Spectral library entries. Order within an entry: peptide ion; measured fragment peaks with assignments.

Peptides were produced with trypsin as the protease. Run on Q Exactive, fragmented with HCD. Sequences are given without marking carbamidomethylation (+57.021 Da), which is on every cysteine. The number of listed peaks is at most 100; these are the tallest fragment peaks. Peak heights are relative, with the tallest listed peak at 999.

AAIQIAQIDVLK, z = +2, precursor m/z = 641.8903
Masse 101.071, Int. 120 Imm-Q
Masse 102.055, Int. 57
Masse 104.053, Int. 277
Masse 110.072, Int. 208
Masse 115.087, Int. 63 a2
Masse 120.081, Int. 391
Masse 129.103, Int. 91 y1-18
Masse 130.087, Int. 266 y1-17
Masse 131.118, Int. 73
Masse 133.043, Int. 192
Masse 133.061, Int. 61
Masse 136.076, Int. 141
Masse 143.082, Int. 77 b2
Masse 147.113, Int. 119 y1
Masse 157.097, Int. 83
Masse 157.134, Int. 64
Masse 159.113, Int. 54
Masse 167.094, Int. 78
Masse 169.133, Int. 80
Masse 173.129, Int. 49
Masse 175.107, Int. 127
Masse 175.122, Int. 221
Masse 183.150, Int. 45
Masse 185.129, Int. 90
Masse 199.181, Int. 163
Masse 200.103, Int. 65
Masse 201.087, Int. 49
Masse 201.124, Int. 90
Masse 203.103, Int. 144
Masse 211.143, Int. 67
Masse 213.099, Int. 320
Masse 214.155, Int. 65
Masse 217.118, Int. 262
Masse 217.138, Int. 86
Masse 227.176, Int. 123
Masse 233.096, Int. 53
Masse 242.150, Int. 314
Masse 245.131, Int. 50
Masse 246.128, Int. 51
Masse 256.166, Int. 143 b3
Masse 260.197, Int. 51 y2
Masse 261.091, Int. 86
Masse 266.125, Int. 91
Masse 267.117, Int. 129
Masse 274.121, Int. 46
Masse 292.141, Int. 337
Masse 295.112, Int. 71
Masse 310.151, Int. 807
Masse 313.187, Int. 89
Masse 359.266, Int. 55 y3
Masse 375.199, Int. 191
Masse 384.224, Int. 130 b4
Masse 413.193, Int. 58
Masse 420.693, Int. 52
Masse 423.236, Int. 107
Masse 429.209, Int. 171
Masse 435.718, Int. 45
Masse 474.295, Int. 86 y4
Masse 486.236, Int. 57
Masse 497.309, Int. 44 b5
Masse 504.244, Int. 289
Masse 505.307, Int. 101 y9-18^2
Masse 509.752, Int. 58
Masse 522.306, Int. 59
Masse 527.283, Int. 47
Masse 541.253, Int. 56
Masse 587.377, Int. 88 y5
Masse 598.271, Int. 44
Masse 609.336, Int. 307
Masse 612.221, Int. 45
Masse 615.276, Int. 85
Masse 633.285, Int. 599
Masse 658.267, Int. 72
Masse 715.440, Int. 92 y6
Masse 722.423, Int. 126
Masse 745.344, Int. 62
Masse 764.326, Int. 999
Masse 786.334, Int. 48
Masse 786.474, Int. 423 y7
Masse 802.362, Int. 220
Masse 814.295, Int. 59
Masse 857.386, Int. 56
Masse 858.406, Int. 50
Masse 877.410, Int. 511
Masse 899.563, Int. 349 y8
Masse 905.407, Int. 69
Masse 916.394, Int. 45
Masse 927.400, Int. 105
Masse 933.405, Int. 334
Masse 987.566, Int. 51
Masse 990.496, Int. 118
Masse 991.486, Int. 46
Masse 996.413, Int. 48
Masse 1010.590, Int. 107 y9-17
Masse 1018.489, Int. 56
Masse 1027.618, Int. 155 y9
Masse 1028.641, Int. 59
Masse 1046.489, Int. 194
Masse 1087.436, Int. 91
Masse 1097.505, Int. 46
How sure: firm, 99%

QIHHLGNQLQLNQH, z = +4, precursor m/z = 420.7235
Masse 101.072, Int. 683 a1
Masse 102.056, Int. 94
Masse 110.072, Int. 999 Imm-H
Masse 120.081, Int. 444
Masse 129.066, Int. 100
Masse 129.103, Int. 192
Masse 130.087, Int. 124
Masse 132.077, Int. 43
Masse 136.076, Int. 517
Masse 147.113, Int. 191
Masse 156.077, Int. 783 y1
Masse 157.134, Int. 94
Masse 175.119, Int. 204
Masse 196.145, Int. 46
Masse 197.128, Int. 260
Masse 199.181, Int. 249
Masse 201.088, Int. 74
Masse 204.135, Int. 46
Masse 213.124, Int. 96
Masse 214.155, Int. 136 a2
Masse 223.155, Int. 130 int. IH-28
Masse 225.124, Int. 88 b2-17
Masse 226.082, Int. 86
Masse 227.176, Int. 114
Masse 235.145, Int. 78
Masse 242.150, Int. 129 b2
Masse 243.108, Int. 85 int. NQ
Masse 248.114, Int. 37
Masse 249.098, Int. 99
Masse 249.160, Int. 37
Masse 251.151, Int. 95 int. IH
Masse 263.140, Int. 204
Masse 266.124, Int. 138 y2-18
Masse 267.109, Int. 205 y2-17
Masse 272.172, Int. 95
Masse 284.136, Int. 86 y2
Masse 301.488, Int. 46
Masse 321.503, Int. 37
Masse 327.178, Int. 39
Masse 335.176, Int. 72 b6-17^2
Masse 339.166, Int. 41
Masse 356.194, Int. 132 int. NQL
Masse 361.198, Int. 42 b3-18
Masse 364.126, Int. 84
Masse 369.690, Int. 48
Masse 374.212, Int. 38
Masse 377.710, Int. 39
Masse 378.202, Int. 82
Masse 381.150, Int. 149 y3-17
Masse 389.227, Int. 39
Masse 391.708, Int. 268 b7-18^2
Masse 392.201, Int. 507 b7-17^2
Masse 398.179, Int. 325 y3
Masse 399.226, Int. 44
Masse 400.221, Int. 416
Masse 400.714, Int. 730 b7^2
Masse 409.226, Int. 352
Masse 412.726, Int. 45
Masse 433.727, Int. 37
Masse 441.741, Int. 147
Masse 442.233, Int. 182
Masse 443.254, Int. 39
Masse 447.227, Int. 203
Masse 447.716, Int. 275
Masse 450.743, Int. 170
Masse 455.737, Int. 554 b8-18^2
Masse 456.231, Int. 712 b8-17^2
Masse 460.139, Int. 46
Masse 464.742, Int. 420 b8^2
Masse 466.241, Int. 87
Masse 478.154, Int. 78
Masse 481.745, Int. 36
Masse 490.263, Int. 50
Masse 494.236, Int. 44 y4-17
Masse 498.262, Int. 99 b4-18
Masse 499.250, Int. 115
Masse 502.275, Int. 122
Masse 507.264, Int. 44
Masse 511.264, Int. 423 y4
Masse 576.301, Int. 85
Masse 580.318, Int. 43
Masse 595.215, Int. 75
Masse 601.331, Int. 85
Masse 605.268, Int. 139
Masse 607.380, Int. 42
Masse 615.356, Int. 296
Masse 621.311, Int. 94
Masse 622.295, Int. 467 y5-17
Masse 623.199, Int. 38
Masse 639.321, Int. 117 y5
Masse 669.343, Int. 76 b6-17
Masse 670.317, Int. 43
Masse 687.341, Int. 43
Masse 705.411, Int. 47
Masse 728.446, Int. 41
Masse 747.411, Int. 95
Masse 782.407, Int. 49 b7-18
Masse 783.397, Int. 172 b7-17
Masse 800.412, Int. 145 b7
Masse 911.452, Int. 47 b8-17
How sure: firm, 99%

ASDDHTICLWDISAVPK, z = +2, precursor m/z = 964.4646
Masse 101.071, Int. 17
Masse 107.157, Int. 24
Masse 107.166, Int. 21
Masse 110.071, Int. 68 Imm-H
Masse 120.081, Int. 30
Masse 129.102, Int. 134 y1-18
Masse 130.086, Int. 19 y1-17
Masse 136.076, Int. 105
Masse 147.113, Int. 113 y1
Masse 159.091, Int. 97 Imm-W
Masse 171.112, Int. 16 int. AV
Masse 173.129, Int. 33 int. IS-28
Masse 175.119, Int. 93
Masse 179.048, Int. 22
Masse 201.123, Int. 67 int. IS
Masse 207.113, Int. 22
Masse 214.862, Int. 22
Masse 226.156, Int. 146 y2-18
Masse 244.137, Int. 29
Masse 244.166, Int. 999 y2
Masse 290.209, Int. 16
Masse 301.490, Int. 64
Masse 302.113, Int. 50 int. WD
Masse 343.235, Int. 92 y3
Masse 401.132, Int. 24
Masse 415.199, Int. 19 int. LWD
Masse 430.197, Int. 18
Masse 498.194, Int. 82 a5
Masse 501.305, Int. 33 y5
Masse 526.190, Int. 91 b5
Masse 540.271, Int. 22
Masse 575.228, Int. 27 int. CLWD
Masse 586.262, Int. 25
Masse 599.252, Int. 27
Masse 609.227, Int. 57 b6-18
Masse 614.388, Int. 19 y6
Masse 621.294, Int. 24
Masse 627.237, Int. 121 b6
Masse 657.773, Int. 142 b11^2
Masse 669.207, Int. 30
Masse 672.355, Int. 21
Masse 677.359, Int. 21
Masse 705.308, Int. 25 b12-18^2
Masse 714.321, Int. 19 b12^2
Masse 721.363, Int. 20
Masse 722.309, Int. 93 b7-18
Masse 730.407, Int. 21
Masse 740.317, Int. 116 b7
Masse 748.823, Int. 23 b13-18^2
Masse 749.331, Int. 61
Masse 757.848, Int. 22
Masse 761.388, Int. 17 y13-18^2
Masse 770.404, Int. 32 y13^2
Masse 783.398, Int. 20
Masse 784.846, Int. 18
Masse 794.908, Int. 18
Masse 817.388, Int. 19
Masse 828.401, Int. 28
Masse 834.415, Int. 29
Masse 836.410, Int. 18
Masse 849.511, Int. 28
Masse 868.414, Int. 20
Masse 900.466, Int. 293
Masse 901.459, Int. 139
Masse 906.914, Int. 18
Masse 915.491, Int. 59 y8
Masse 916.477, Int. 25
Masse 922.434, Int. 19
Masse 933.455, Int. 56
Masse 938.478, Int. 80
Masse 945.469, Int. 19
Masse 946.448, Int. 64
Masse 954.416, Int. 18
Masse 955.470, Int. 93 parent-18^2
Masse 955.953, Int. 98 parent-17^2
Masse 1013.433, Int. 118 b9
Masse 1015.458, Int. 19
Masse 1055.506, Int. 19
Masse 1058.564, Int. 20
Masse 1061.424, Int. 20
Masse 1079.528, Int. 26
Masse 1138.554, Int. 23
Masse 1188.603, Int. 84 y10
Masse 1199.525, Int. 80 b10
Masse 1268.108, Int. 23
Masse 1268.577, Int. 29
Masse 1294.564, Int. 23
Masse 1296.063, Int. 19
Masse 1301.688, Int. 62 y11
Masse 1314.546, Int. 168 b11
Masse 1402.724, Int. 22 y12
Masse 1403.730, Int. 28 y12 M+1
Masse 1427.626, Int. 88 b12
Masse 1496.662, Int. 26 b13-18
Masse 1514.669, Int. 27 b13
Masse 1567.667, Int. 75 b14-18
Masse 1569.669, Int. 20
Masse 1585.708, Int. 63 b14
Masse 1666.757, Int. 24 b15-18
Masse 1684.756, Int. 137 b15
How sure: firm, 99%

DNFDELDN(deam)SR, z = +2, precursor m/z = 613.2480
Masse 101.072, Int. 92
Masse 102.055, Int. 40 Imm-E
Masse 110.072, Int. 466
Masse 120.081, Int. 168 Imm-F
Masse 127.051, Int. 27
Masse 129.102, Int. 148
Masse 130.087, Int. 65
Masse 131.118, Int. 255
Masse 136.076, Int. 41
Masse 138.066, Int. 38
Masse 141.103, Int. 35
Masse 145.061, Int. 45
Masse 147.113, Int. 119
Masse 148.060, Int. 49
Masse 156.077, Int. 30
Masse 159.092, Int. 39
Masse 169.098, Int. 28
Masse 172.072, Int. 41
Masse 173.056, Int. 69
Masse 175.119, Int. 62 y1
Masse 183.113, Int. 53
Masse 185.056, Int. 76
Masse 185.165, Int. 47
Masse 186.087, Int. 28
Masse 186.124, Int. 46
Masse 190.082, Int. 66
Masse 200.139, Int. 125
Masse 201.124, Int. 36
Masse 202.083, Int. 57 a2
Masse 204.135, Int. 115
Masse 208.097, Int. 35
Masse 212.067, Int. 43 b2-18
Masse 213.051, Int. 52 b2-17
Masse 223.155, Int. 134
Masse 225.123, Int. 127
Masse 228.135, Int. 61
Masse 230.077, Int. 281 b2
Masse 233.165, Int. 33
Masse 242.150, Int. 156
Masse 245.076, Int. 35
Masse 249.099, Int. 84
Masse 251.150, Int. 210
Masse 260.197, Int. 33
Masse 261.156, Int. 223
Masse 262.151, Int. 481 y2
Masse 266.125, Int. 32
Masse 283.104, Int. 54
Masse 294.121, Int. 33
Masse 301.115, Int. 113
Masse 332.124, Int. 51
Masse 341.220, Int. 65
Masse 344.176, Int. 35
Masse 360.117, Int. 38 b3-17
Masse 361.199, Int. 76
Masse 362.183, Int. 52
Masse 377.181, Int. 139 y3
Masse 379.209, Int. 414
Masse 400.184, Int. 28
Masse 407.205, Int. 69
Masse 447.236, Int. 89
Masse 451.231, Int. 48
Masse 464.299, Int. 45
Masse 475.148, Int. 33 b4-17
Masse 483.745, Int. 28
Masse 492.205, Int. 110 y4
Masse 492.293, Int. 77
Masse 492.749, Int. 999
Masse 534.268, Int. 174
Masse 539.258, Int. 32
Masse 547.774, Int. 171
Masse 548.269, Int. 210
Masse 556.780, Int. 46
Masse 562.263, Int. 29
Masse 563.335, Int. 42
Masse 587.284, Int. 28 y5-18
Masse 589.740, Int. 48
Masse 595.804, Int. 127
Masse 604.311, Int. 41
Masse 605.294, Int. 131 y5
Masse 654.357, Int. 29
Masse 663.311, Int. 161
Masse 663.769, Int. 27
Masse 692.378, Int. 37
Masse 716.328, Int. 52 y6-18
Masse 719.810, Int. 29
Masse 724.340, Int. 37
Masse 734.345, Int. 793
Masse 765.317, Int. 27
Masse 779.400, Int. 30
Masse 791.445, Int. 49
Masse 801.419, Int. 29
Masse 838.381, Int. 30
Masse 847.431, Int. 546
Masse 849.358, Int. 171 y7
Masse 928.472, Int. 47
Masse 966.478, Int. 45
Masse 984.491, Int. 587
Masse 996.425, Int. 103 y8
Masse 999.463, Int. 91
Masse 1081.454, Int. 28
How sure: good, 90%

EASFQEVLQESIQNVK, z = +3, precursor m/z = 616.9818
Masse 101.072, Int. 326 Imm-Q
Masse 102.056, Int. 206 a1
Masse 104.053, Int. 128
Masse 110.072, Int. 245
Masse 120.081, Int. 999 Imm-F
Masse 129.066, Int. 68
Masse 129.103, Int. 505 y1-18
Masse 130.087, Int. 230 y1-17
Masse 131.118, Int. 57
Masse 133.062, Int. 49
Masse 136.076, Int. 211
Masse 147.113, Int. 351 y1
Masse 155.082, Int. 62
Masse 156.077, Int. 233
Masse 166.086, Int. 43
Masse 171.113, Int. 137
Masse 173.092, Int. 144 a2
Masse 173.130, Int. 101 int. SI-28
Masse 175.119, Int. 127
Masse 181.097, Int. 192
Masse 183.076, Int. 67 b2-18
Masse 197.129, Int. 42
Masse 199.108, Int. 210
Masse 199.181, Int. 131
Masse 200.141, Int. 60
Masse 201.087, Int. 51 b2
Masse 201.123, Int. 166 int. SI
Masse 207.113, Int. 143 int. SF-28
Masse 211.143, Int. 49
Masse 212.065, Int. 44
Masse 213.087, Int. 54
Masse 215.140, Int. 42
Masse 219.148, Int. 49
Masse 227.111, Int. 41
Masse 227.175, Int. 42
Masse 229.094, Int. 50
Masse 229.118, Int. 59 int. EV
Masse 230.112, Int. 49 int. QE-28
Masse 233.165, Int. 67
Masse 235.108, Int. 70 int. SF
Masse 240.098, Int. 62 int. QE-18
Masse 241.081, Int. 145
Masse 242.151, Int. 296 int. LQ
Masse 243.109, Int. 51 int. QN
Masse 243.134, Int. 49
Masse 246.181, Int. 55 y2
Masse 258.109, Int. 294 int. QE
Masse 261.158, Int. 56
Masse 270.109, Int. 73 b3-18
Masse 276.134, Int. 106 int. FQ
Masse 280.167, Int. 284
Masse 298.176, Int. 221
Masse 301.515, Int. 230
Masse 320.125, Int. 136
Masse 329.184, Int. 39 int. SIQ
Masse 340.150, Int. 57
Masse 357.179, Int. 140 int. QEV
Masse 360.224, Int. 198 y3
Masse 389.184, Int. 45
Masse 399.167, Int. 49
Masse 405.177, Int. 62 int. FQE
Masse 417.175, Int. 128 b4-18
Masse 417.244, Int. 66
Masse 419.193, Int. 149
Masse 434.205, Int. 48 int. ASFQ
Masse 445.246, Int. 111
Masse 464.249, Int. 181 y8-18^2
Masse 470.269, Int. 142
Masse 471.260, Int. 206 y4-17
Masse 474.200, Int. 41
Masse 488.285, Int. 335 y4
Masse 492.209, Int. 129 int. SFQE
Masse 512.280, Int. 43
Masse 520.239, Int. 45
Masse 545.232, Int. 126 b5-18
Masse 563.241, Int. 62 b5
Masse 591.281, Int. 48
Masse 599.286, Int. 147
Masse 601.372, Int. 250 y5
Masse 656.273, Int. 43
Masse 657.250, Int. 41
Masse 674.278, Int. 439 b6-18
Masse 688.400, Int. 618 y6
Masse 692.292, Int. 306 b6
Masse 699.350, Int. 190
Masse 755.337, Int. 47
Masse 773.340, Int. 130 b7-18
Masse 791.357, Int. 215 b7
Masse 799.425, Int. 150 y7-18
Masse 817.445, Int. 732 y7
Masse 858.461, Int. 49
Masse 910.451, Int. 51
Masse 927.477, Int. 59
Masse 928.477, Int. 433 y8-17
Masse 945.505, Int. 470 y8
Masse 960.544, Int. 39
Masse 1005.513, Int. 50
Masse 1022.495, Int. 104
Masse 1023.536, Int. 46
Masse 1058.584, Int. 244 y9
How sure: firm, 99%

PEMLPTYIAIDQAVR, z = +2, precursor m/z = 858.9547
Masse 101.072, Int. 123 Imm-Q
Masse 104.053, Int. 133 Imm-M
Masse 110.072, Int. 99
Masse 120.081, Int. 68
Masse 129.103, Int. 45
Masse 136.076, Int. 127 Imm-Y
Masse 138.513, Int. 41
Masse 141.103, Int. 127
Masse 147.113, Int. 41
Masse 150.059, Int. 108
Masse 159.092, Int. 41
Masse 169.098, Int. 176
Masse 169.134, Int. 20
Masse 175.119, Int. 43 y1
Masse 185.092, Int. 41
Masse 197.129, Int. 36
Masse 199.108, Int. 91 a2
Masse 199.181, Int. 32
Masse 201.124, Int. 31
Masse 213.088, Int. 119
Masse 227.103, Int. 468 b2
Masse 227.175, Int. 33
Masse 228.135, Int. 45
Masse 230.114, Int. 71
Masse 244.093, Int. 42
Masse 281.099, Int. 91
Masse 283.097, Int. 35
Masse 298.140, Int. 167
Masse 301.518, Int. 43
Masse 312.157, Int. 33
Masse 313.153, Int. 49
Masse 341.146, Int. 395
Masse 350.220, Int. 58
Masse 355.163, Int. 33
Masse 358.143, Int. 568 b3
Masse 373.174, Int. 43
Masse 374.240, Int. 87
Masse 409.160, Int. 19
Masse 421.258, Int. 56
Masse 433.212, Int. 46
Masse 441.232, Int. 51
Masse 443.232, Int. 135 a4
Masse 444.188, Int. 38
Masse 461.204, Int. 118
Masse 471.228, Int. 129 b4
Masse 472.180, Int. 68
Masse 473.193, Int. 47
Masse 473.286, Int. 81 y4
Masse 474.185, Int. 19
Masse 487.328, Int. 47
Masse 498.274, Int. 36
Masse 520.324, Int. 59
Masse 546.293, Int. 32 int. PTYIA
Masse 547.300, Int. 37
Masse 547.812, Int. 20
Masse 574.292, Int. 36
Masse 588.311, Int. 19 y5
Masse 600.305, Int. 40
Masse 605.219, Int. 33
Masse 606.212, Int. 18
Masse 621.235, Int. 118
Masse 622.240, Int. 138
Masse 623.235, Int. 139
Masse 623.847, Int. 20 y11^2
Masse 645.327, Int. 102
Masse 695.374, Int. 34
Masse 701.398, Int. 35 y6
Masse 713.385, Int. 65
Masse 718.393, Int. 36
Masse 720.317, Int. 35
Masse 721.316, Int. 39
Masse 722.314, Int. 41
Masse 744.397, Int. 88
Masse 746.400, Int. 33
Masse 772.434, Int. 124 y7
Masse 826.443, Int. 33
Masse 841.477, Int. 156
Masse 881.450, Int. 114
Masse 882.457, Int. 146
Masse 885.516, Int. 88 y8
Masse 926.516, Int. 37
Masse 971.450, Int. 31
Masse 994.537, Int. 139
Masse 995.542, Int. 158
Masse 1048.587, Int. 61 y9
Masse 1093.609, Int. 169
Masse 1094.609, Int. 297
Masse 1095.613, Int. 313
Masse 1142.572, Int. 32
Masse 1149.638, Int. 66 y10
Masse 1183.601, Int. 36
Masse 1229.668, Int. 19 y11-17
Masse 1246.681, Int. 999 y11
Masse 1306.693, Int. 32
Masse 1307.691, Int. 60
Masse 1359.775, Int. 66 y12
Masse 1434.744, Int. 34
Masse 1435.743, Int. 80
Masse 1490.811, Int. 64 y13
Masse 1618.790, Int. 36
How sure: firm, 99%